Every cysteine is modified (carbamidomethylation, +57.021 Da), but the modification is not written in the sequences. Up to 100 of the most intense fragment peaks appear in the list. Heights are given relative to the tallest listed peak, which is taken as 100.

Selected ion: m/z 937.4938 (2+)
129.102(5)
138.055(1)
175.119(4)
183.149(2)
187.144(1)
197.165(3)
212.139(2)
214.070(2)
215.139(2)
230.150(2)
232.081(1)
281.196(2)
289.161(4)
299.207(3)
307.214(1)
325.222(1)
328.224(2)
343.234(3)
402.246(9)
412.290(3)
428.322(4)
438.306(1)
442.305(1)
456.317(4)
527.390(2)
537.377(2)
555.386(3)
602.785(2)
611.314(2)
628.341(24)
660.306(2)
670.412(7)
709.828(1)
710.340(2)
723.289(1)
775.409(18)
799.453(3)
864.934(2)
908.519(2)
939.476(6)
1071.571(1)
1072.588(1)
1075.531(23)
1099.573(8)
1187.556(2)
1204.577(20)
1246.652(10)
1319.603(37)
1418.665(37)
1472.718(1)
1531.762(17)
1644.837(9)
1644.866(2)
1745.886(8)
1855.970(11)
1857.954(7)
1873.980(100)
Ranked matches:
  KTIIVDEHYFPEINR | 0.99
Formula: C86H132N22O25
Error: -0.2 ppm
Matched intensity: 86%
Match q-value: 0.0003
Taxon: Flavobacterium johnsoniae
Fragment assignments: y1 175.119; y2 289.161; y3 402.246; y5 628.341; y6 775.409; y8 1075.531; y9 1204.577; y9 2+ 602.785; y10 1319.603; y10 2+ 660.306; y11 1418.665; y12 1531.762; y13 1644.837; y14 1745.886; b2 230.150; b3 343.234; b4 456.317; b5 555.386; b6 670.412; b7 799.453; b9 1099.573; b10 1246.652; y5-NH3 611.314; y9-NH3 1187.556; y14-NH3 2+ 864.934; b2-H2O 212.139; b3-H2O 325.222; b4-H2O 438.306; b5-H2O 537.377; a4 428.322; a5 527.390; p 1873.980; TI-CO internal 187.144; TI internal 215.139; TII internal 328.224

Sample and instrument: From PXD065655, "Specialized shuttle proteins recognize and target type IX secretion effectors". Species of origin: Flavobacterium johnsoniae. Recorded for this sample: strain: CJ1827 (streptomycin-resistant derivative of ATCC 17061); material: cell lysate; medium: Casitone Yeast Extract (CYE); extract: anti-GFP co-immunoprecipitation after DSSO cross-linking. Protease used: trypsin. What were the spectra measured on? Q Exactive Plus. Peaks come from MaxQuant's processed lists, in which most multiply charged fragments are given as 1+.